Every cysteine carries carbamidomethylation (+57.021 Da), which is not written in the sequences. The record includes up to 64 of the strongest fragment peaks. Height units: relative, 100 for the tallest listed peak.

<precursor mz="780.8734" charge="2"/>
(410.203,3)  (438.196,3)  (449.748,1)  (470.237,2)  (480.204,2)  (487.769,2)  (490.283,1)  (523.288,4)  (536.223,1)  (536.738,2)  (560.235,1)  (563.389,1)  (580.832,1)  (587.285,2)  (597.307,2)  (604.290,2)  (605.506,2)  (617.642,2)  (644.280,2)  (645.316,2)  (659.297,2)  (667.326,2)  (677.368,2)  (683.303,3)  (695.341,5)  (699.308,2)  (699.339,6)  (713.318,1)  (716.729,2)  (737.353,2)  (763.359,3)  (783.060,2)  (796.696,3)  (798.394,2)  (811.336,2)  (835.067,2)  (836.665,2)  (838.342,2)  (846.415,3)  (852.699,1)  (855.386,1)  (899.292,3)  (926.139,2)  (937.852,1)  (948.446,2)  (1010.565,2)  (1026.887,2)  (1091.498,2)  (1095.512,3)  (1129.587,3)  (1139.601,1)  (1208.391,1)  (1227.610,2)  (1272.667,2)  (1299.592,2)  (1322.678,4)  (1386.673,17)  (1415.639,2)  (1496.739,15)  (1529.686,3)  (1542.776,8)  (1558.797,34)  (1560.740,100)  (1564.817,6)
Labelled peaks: 490.283 = y4, 1129.587 = y9, 645.316 = y10++ +C, 1386.673 = y11 +P, 737.353 = y12++ +S, 811.336 = b7, 536.223 = b9++ +M[+15.9949]I, 487.769 = y8-H2O++, 1322.678 = y11-CH4SO, 1560.740 = parent
Best candidate: SSPCHIEM[+15.9949]ILTEK, moderate, 70%
Measured neutral mass: 1559.732 Da

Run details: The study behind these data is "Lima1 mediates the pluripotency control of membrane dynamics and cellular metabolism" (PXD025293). organism=Mus musculus. Sample conditions: treatment: proximity-dependent biotinylation of Lima1 interactors; extract: anti-biotin antibody enrichment of biotinylated peptides. The peptides come from proteins digested with trypsin. Acquisition instrument: timsTOF Pro. These are deconvoluted peaks, so an ion of higher charge, the precursor included, can appear at its 1+ m/z.